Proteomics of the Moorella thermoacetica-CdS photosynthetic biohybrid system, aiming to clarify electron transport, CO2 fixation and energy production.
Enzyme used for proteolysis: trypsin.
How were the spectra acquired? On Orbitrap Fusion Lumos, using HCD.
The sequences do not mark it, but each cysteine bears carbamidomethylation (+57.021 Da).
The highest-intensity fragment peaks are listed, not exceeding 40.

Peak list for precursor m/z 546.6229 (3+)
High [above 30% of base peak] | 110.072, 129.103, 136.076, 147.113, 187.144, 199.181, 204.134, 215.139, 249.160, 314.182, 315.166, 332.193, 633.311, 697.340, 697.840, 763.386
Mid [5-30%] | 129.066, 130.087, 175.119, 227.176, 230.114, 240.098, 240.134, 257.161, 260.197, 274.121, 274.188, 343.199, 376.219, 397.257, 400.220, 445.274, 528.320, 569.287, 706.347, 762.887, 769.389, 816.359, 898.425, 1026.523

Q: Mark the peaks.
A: 110.072 = immonium H, 129.103 = y1-H2O, 130.087 = y1-NH3, 147.113 = y1, 199.181 = a2, 227.176 = b2, 260.197 = y2, 397.257 = y3, 569.287 = y9-NH3²⁺, 633.311 = y10-NH3²⁺, 697.340 = y11-H2O²⁺, 697.840 = y11-H2O²⁺ iso1, 706.347 = y11²⁺, 762.887 = y12²⁺, 763.386 = y12²⁺ iso1, 769.389 = y6, 898.425 = y7, 1026.523 = y8

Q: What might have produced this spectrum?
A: LLEQQKEENEHLK
Assignment confidence: very high

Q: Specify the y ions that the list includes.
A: y1, y2, y3, y6, y7, y8, y11 and y12.

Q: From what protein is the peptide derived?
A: Uncharacterized protein (Moth_0318, Q2RLN7), residues 81 to 93.

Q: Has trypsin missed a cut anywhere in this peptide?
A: Uncut after K6; total 1.

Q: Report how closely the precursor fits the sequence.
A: The calculated m/z comes out at 546.6213, for an error of +2.9 ppm.